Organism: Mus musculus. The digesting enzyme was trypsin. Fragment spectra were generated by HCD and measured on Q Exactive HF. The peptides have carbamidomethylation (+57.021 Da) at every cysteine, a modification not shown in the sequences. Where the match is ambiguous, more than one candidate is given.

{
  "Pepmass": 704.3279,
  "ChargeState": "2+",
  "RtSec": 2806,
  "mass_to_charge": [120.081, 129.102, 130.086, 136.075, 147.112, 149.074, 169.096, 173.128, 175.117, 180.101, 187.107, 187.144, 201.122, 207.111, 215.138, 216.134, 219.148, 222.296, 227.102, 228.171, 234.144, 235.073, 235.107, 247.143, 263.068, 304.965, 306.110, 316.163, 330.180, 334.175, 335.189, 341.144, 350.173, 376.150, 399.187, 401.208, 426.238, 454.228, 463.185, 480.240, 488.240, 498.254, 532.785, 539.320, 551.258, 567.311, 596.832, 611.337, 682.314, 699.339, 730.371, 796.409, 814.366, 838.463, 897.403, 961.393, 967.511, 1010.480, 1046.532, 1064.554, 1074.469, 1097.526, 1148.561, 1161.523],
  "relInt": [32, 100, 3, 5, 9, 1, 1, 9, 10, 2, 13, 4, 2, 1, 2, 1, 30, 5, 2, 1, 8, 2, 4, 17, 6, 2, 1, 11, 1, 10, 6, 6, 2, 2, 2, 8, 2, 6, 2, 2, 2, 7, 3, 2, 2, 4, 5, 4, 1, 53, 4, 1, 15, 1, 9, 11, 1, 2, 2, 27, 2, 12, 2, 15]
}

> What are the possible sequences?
{"VFSLM[+15.9949]DPNSPER": "very high"}

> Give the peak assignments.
{"y6": 699.339, "immonium F": 120.081, "a2": 219.148, "b2": 247.143, "y7": 814.366, "y10": 1161.523, "b3-H2O": 316.163, "y8": 961.393, "b3": 334.175, "y1": 175.117, "int SL-CO": 173.128, "y8-CH4SO": 897.403, "y3": 401.208, "int M[+15.9949]D": 263.068, "int FS": 235.107, "y9-CH4SO": 1010.480, "int SLM[+15.9949]D": 463.185, "int SL": 201.122, "y4": 488.240, "y9": 1074.469, "int PE": 227.102, "int LM[+15.9949]D": 376.150, "int M[+15.9949]D-CO": 235.073, "y6++": 350.173, "int FS-CO": 207.111, "y6-NH3": 682.314}
Likely co-fragmented peptide: DVKPENLLYTSK (2+), giving y1 147.112, y2 234.144, y3 335.189, y4 498.254, y5 611.337, y7 838.463, y8 967.511, y9 1064.554